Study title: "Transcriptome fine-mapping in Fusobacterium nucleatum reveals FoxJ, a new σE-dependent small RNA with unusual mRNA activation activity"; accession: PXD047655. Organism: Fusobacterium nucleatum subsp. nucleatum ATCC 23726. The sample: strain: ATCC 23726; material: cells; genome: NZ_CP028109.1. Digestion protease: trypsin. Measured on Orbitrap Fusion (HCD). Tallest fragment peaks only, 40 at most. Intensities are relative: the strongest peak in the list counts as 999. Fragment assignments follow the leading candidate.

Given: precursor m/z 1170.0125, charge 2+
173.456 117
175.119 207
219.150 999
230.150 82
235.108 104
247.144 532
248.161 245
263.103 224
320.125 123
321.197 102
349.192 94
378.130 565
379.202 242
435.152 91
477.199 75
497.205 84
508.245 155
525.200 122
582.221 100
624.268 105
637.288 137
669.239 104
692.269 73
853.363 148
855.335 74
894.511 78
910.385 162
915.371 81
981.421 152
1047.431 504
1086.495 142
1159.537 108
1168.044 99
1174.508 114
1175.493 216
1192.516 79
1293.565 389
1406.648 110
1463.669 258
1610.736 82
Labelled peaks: none
Interpretation: unassigned
Precursor neutral mass: 2338.010 Da